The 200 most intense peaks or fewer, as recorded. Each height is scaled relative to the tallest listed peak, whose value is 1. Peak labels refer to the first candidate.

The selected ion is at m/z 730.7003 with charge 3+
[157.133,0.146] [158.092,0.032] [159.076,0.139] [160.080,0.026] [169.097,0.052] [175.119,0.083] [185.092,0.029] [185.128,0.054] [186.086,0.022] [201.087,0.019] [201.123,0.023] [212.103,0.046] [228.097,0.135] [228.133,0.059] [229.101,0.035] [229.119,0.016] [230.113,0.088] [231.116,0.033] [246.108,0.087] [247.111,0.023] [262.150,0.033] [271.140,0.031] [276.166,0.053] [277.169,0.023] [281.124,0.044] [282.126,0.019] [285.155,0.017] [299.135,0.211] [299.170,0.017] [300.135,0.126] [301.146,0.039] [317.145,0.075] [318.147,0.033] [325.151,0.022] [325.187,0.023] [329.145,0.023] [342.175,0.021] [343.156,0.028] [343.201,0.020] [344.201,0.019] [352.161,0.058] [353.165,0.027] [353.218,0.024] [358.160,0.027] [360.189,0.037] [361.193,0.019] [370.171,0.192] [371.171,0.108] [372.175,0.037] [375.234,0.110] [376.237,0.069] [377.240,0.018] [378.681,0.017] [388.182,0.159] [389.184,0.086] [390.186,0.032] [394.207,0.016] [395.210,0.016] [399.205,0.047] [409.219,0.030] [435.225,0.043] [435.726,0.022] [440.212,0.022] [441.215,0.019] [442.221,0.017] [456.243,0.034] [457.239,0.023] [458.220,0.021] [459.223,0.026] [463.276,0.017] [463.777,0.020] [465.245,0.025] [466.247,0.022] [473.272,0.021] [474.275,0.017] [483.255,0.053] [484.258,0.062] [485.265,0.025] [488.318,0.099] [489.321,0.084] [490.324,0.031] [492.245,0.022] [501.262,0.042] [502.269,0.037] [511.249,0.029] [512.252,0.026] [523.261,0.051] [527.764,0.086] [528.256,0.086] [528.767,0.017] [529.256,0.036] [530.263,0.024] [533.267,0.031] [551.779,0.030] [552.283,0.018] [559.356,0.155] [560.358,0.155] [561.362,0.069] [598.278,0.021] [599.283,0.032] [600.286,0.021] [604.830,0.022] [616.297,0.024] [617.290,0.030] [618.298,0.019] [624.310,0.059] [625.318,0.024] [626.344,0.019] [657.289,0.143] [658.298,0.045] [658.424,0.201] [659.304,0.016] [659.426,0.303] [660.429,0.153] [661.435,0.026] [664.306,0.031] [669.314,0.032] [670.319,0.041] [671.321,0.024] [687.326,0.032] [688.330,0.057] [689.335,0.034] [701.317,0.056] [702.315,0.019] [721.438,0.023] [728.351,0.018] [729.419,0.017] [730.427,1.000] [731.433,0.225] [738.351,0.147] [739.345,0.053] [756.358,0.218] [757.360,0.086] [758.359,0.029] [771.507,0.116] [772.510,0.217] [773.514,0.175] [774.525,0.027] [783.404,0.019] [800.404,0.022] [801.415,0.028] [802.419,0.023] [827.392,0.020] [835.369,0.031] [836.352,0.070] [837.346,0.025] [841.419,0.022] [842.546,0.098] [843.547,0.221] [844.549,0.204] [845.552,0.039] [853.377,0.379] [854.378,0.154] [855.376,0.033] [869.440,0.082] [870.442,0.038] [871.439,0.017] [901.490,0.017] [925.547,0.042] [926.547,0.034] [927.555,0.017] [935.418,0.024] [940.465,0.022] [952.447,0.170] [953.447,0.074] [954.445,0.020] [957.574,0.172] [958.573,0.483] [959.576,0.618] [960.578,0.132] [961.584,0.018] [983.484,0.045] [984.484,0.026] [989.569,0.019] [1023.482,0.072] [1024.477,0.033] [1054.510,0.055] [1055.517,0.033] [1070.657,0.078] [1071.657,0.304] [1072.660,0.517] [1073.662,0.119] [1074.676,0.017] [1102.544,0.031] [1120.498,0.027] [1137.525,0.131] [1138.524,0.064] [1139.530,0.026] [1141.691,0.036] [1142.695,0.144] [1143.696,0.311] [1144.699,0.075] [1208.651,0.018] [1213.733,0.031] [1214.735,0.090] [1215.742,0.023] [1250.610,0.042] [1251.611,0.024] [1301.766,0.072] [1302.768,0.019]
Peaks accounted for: 175.119 y1 +R; 262.150 y2 +S; 409.219 y3 +F; 523.261 y4 +N; 624.310 y5 +T; 738.351 y6 +N; 853.377 y7 +D; 952.447 y8 +V; 1023.482 y9 +A; 1137.525 y10 +N; 1250.610 y11 +I; 185.128 b2 +AI; 353.218 b4 +PA; 484.258 b5 +M; 841.419 b8 +VEE; 158.092 y1-17; 835.369 y7-18; 836.352 y7-17; 935.418 y8-17; 1120.498 y10-17; 617.290 y11-17^2; 157.133 a2; 485.265 b5 iso1; 625.318 y5 iso1; 854.378 y7 iso1; 855.376 y7 iso2; 953.447 y8 iso1; 954.445 y8 iso2; 1024.477 y9 iso1; 1138.524 y10 iso1; 1139.530 y10 iso2; 1251.611 y11 iso1
Interpretation: AIPAMVEEVINAVDNTNFSR
Conf.: secure
PTMs: none
Elemental formula: C94H152N26O32S
Share of listed intensity explained: 15%
Bonds covered: 15 of 19
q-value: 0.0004
Precursor neutral mass: 2189.079 Da

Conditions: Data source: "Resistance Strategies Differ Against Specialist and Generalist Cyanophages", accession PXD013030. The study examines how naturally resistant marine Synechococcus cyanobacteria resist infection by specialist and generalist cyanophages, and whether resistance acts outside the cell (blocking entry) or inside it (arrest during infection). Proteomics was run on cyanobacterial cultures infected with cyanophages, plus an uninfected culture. Sample conditions: organism: Synechococcus; treatment: cyanophage infection. Proteins were subjected to digestion with trypsin. How were the spectra acquired? On Q Exactive, using HCD.